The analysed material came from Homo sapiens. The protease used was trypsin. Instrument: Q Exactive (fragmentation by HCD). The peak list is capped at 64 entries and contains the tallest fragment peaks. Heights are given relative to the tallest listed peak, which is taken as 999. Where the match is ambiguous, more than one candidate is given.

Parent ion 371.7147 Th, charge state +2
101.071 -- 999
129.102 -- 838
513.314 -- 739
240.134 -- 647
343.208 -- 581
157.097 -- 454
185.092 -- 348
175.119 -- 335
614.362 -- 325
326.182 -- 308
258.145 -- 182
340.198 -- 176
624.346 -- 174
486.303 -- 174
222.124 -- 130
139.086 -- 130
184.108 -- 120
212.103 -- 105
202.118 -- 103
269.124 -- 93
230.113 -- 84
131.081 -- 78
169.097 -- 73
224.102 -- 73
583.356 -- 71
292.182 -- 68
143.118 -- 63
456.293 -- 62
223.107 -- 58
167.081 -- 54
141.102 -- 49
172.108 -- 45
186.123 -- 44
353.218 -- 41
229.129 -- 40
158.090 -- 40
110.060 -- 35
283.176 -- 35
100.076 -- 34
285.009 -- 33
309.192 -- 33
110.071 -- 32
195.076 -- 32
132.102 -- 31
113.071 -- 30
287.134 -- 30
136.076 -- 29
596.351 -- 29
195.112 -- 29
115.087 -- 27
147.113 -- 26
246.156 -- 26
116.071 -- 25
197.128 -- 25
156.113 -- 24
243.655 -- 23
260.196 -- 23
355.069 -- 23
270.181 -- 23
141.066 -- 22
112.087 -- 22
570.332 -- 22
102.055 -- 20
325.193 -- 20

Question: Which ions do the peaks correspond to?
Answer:
y1 +R 175.119
y2 +A 246.156
y3 +P 343.208
y4 +I 456.293
y5 +G 513.314
y6 +T 614.362
b2 +(cam)-AT 230.113
b3 +G 287.134
y1-NH3 158.090
y2-NH3 229.129
y3-NH3 326.182
y6-H2O 596.351
b2-H2O 212.103
b3-H2O 269.124
a1 101.071
a2 202.118
int. PA-CO 141.102
int. PA 169.097
R-NH3 immonium 112.087

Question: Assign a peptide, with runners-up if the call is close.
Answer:
1) (cam)-ATGIPAR (prob. 85%)
2) other (prob. 15%)

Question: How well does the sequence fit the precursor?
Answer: The calculated m/z comes out at 371.7139, for an error of +2.0 ppm.

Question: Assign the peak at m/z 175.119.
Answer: Ion: y1. m/z: 175.119. Corresponds to the last residue (R), charge 1+.

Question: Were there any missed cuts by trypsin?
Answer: No site was missed.